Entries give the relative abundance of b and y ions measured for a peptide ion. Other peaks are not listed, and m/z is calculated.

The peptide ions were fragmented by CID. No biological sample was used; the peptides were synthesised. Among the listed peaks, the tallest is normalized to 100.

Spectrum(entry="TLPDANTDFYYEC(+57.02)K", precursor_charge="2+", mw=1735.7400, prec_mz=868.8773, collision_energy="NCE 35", peaks={599.249: (2, "y4"), 762.313: (100, "y5"), 909.381: (1, "y6"), 1024.408: (1, "y7"), 1125.456: (2, "y8"), 1239.499: (2, "y9"), 1522.615: (4, "y12")})

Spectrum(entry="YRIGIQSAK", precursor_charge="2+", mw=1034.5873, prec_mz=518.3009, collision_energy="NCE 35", peaks={147.113: (3, "y1"), 218.150: (10, "y2"), 305.182: (22, "y3"), 320.172: (15, "b2"), 366.214: (3, "b6²⁺"), 409.730: (4, "b7²⁺"), 433.256: (11, "b3"), 436.769: (10, "y8²⁺"), 445.248: (2, "b8²⁺"), 490.277: (5, "b4"), 546.325: (3, "y5"), 603.361: (38, "b5"), 716.430: (35, "y7"), 731.420: (46, "b6"), 818.452: (28, "b7"), 872.531: (5, "y8"), 889.489: (100, "b8")})

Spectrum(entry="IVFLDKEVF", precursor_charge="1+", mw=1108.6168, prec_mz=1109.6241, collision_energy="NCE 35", peaks={360.228: (3, "b3"), 473.312: (2, "b4"), 522.292: (5, "y4"), 588.339: (10, "b5"), 637.319: (4, "y5"), 716.434: (12, "b6"), 750.403: (3, "y6"), 845.477: (56, "b7"), 897.472: (6, "y7"), 944.545: (100, "b8")})

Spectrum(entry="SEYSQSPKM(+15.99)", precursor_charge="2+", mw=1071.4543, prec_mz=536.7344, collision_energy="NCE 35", peaks={166.053: (12, "y1"), 217.082: (50, "b2"), 294.148: (16, "y2"), 303.649: (3, "y5²⁺"), 380.145: (31, "b3"), 391.201: (78, "y3"), 428.697: (64, "y7²⁺"), 454.211: (12, "b8²⁺"), 467.177: (17, "b4"), 478.233: (74, "y4"), 493.218: (7, "y8²⁺"), 595.236: (24, "b5"), 606.292: (24, "y5"), 682.268: (28, "b6"), 693.324: (57, "y6"), 779.321: (3, "b7"), 856.387: (100, "y7"), 907.416: (22, "b8")})

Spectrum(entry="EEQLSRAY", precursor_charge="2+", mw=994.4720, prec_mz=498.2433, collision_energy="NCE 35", peaks={182.081: (41, "y1"), 253.118: (32, "y2"), 259.092: (6, "b2"), 369.201: (100, "y6²⁺"), 372.188: (3, "b6²⁺"), 387.151: (7, "b3"), 407.706: (13, "b7²⁺"), 409.219: (51, "y3"), 433.722: (2, "y7²⁺"), 587.267: (3, "b5"), 609.336: (39, "y5"), 737.394: (16, "y6"), 743.368: (20, "b6"), 814.405: (19, "b7")})

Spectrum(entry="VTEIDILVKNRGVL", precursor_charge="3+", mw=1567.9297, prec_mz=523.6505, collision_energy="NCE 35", peaks={201.123: (8, "b2"), 449.795: (2, "y8²⁺"), 506.308: (5, "b9²⁺"), 558.336: (1, "y5"), 563.851: (7, "y10²⁺"), 620.393: (15, "y11²⁺"), 684.914: (100, "y12²⁺"), 719.425: (2, "b13²⁺"), 735.438: (33, "y13²⁺")})

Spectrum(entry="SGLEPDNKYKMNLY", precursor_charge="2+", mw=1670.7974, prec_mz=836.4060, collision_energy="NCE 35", peaks={258.145: (10, "b3"), 295.165: (3, "y2"), 387.187: (28, "b4"), 409.208: (2, "y3"), 484.240: (1, "b5"), 502.738: (1, "b9²⁺"), 537.276: (7, "y8²⁺"), 540.249: (6, "y4"), 566.785: (4, "b10²⁺"), 594.790: (3, "y9²⁺"), 599.267: (13, "b6"), 632.306: (8, "b11²⁺"), 643.316: (85, "y10²⁺"), 668.344: (20, "y5"), 689.327: (27, "b12²⁺"), 707.837: (13, "y11²⁺"), 713.310: (9, "b7"), 745.869: (100, "b13²⁺"), 764.379: (10, "y12²⁺"), 792.890: (7, "y13²⁺"), 841.405: (4, "b8"), 959.502: (10, "y7"), 1004.468: (21, "b9"), 1073.545: (26, "y8"), 1132.563: (25, "b10"), 1188.572: (6, "y9"), 1263.604: (15, "b11"), 1285.625: (100, "y10"), 1377.647: (4, "b12"), 1414.667: (3, "y11")})

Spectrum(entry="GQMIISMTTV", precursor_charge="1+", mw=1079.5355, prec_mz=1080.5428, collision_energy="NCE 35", peaks={317.128: (1, "b3"), 430.212: (9, "b4"), 538.254: (4, "y5"), 543.296: (29, "b5"), 630.328: (44, "b6"), 651.338: (15, "y6"), 761.368: (60, "b7"), 764.422: (6, "y7"), 862.416: (71, "b8"), 895.463: (6, "y8"), 963.464: (100, "b9")})

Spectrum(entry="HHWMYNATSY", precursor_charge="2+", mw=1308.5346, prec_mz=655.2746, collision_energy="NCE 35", peaks={269.113: (56, "y2"), 275.125: (19, "b2"), 370.161: (19, "y3"), 435.179: (12, "b6²⁺"), 441.198: (5, "y4"), 461.204: (9, "b3"), 470.698: (60, "b7²⁺"), 521.222: (63, "b8²⁺"), 564.738: (100, "b9²⁺"), 592.245: (28, "b4"), 718.304: (19, "y6"), 755.308: (33, "b5"), 849.345: (7, "y7"), 869.351: (26, "b6"), 940.388: (60, "b7"), 1035.424: (12, "y8"), 1041.436: (70, "b8"), 1128.468: (9, "b9")})

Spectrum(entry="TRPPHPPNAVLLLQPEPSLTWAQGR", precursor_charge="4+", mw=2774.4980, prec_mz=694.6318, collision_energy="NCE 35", peaks={360.199: (2, "y3"), 431.236: (4, "y4"), 431.919: (4, "b12³⁺"), 469.614: (14, "b13³⁺"), 508.270: (17, "y9²⁺"), 512.300: (3, "b14³⁺"), 534.291: (1, "b10²⁺"), 544.651: (2, "b15³⁺"), 587.665: (8, "b16³⁺"), 590.833: (9, "b11²⁺"), 617.315: (3, "y5"), 621.317: (48, "y11²⁺"), 647.375: (36, "b12²⁺"), 649.027: (6, "b18³⁺"), 685.347: (3, "y12²⁺"), 686.373: (2, "b6"), 703.917: (9, "b13²⁺"), 718.363: (5, "y6"), 720.404: (1, "b20³⁺"), 767.946: (100, "b14²⁺"), 782.430: (3, "b21³⁺"), 806.109: (5, "b22³⁺"), 848.796: (5, "b23³⁺"), 880.994: (33, "b16²⁺"), 997.047: (1, "y18²⁺"), 1015.532: (21, "y9"), 1029.578: (1, "b19²⁺"), 1080.102: (1, "b20²⁺"), 1241.627: (8, "y11")})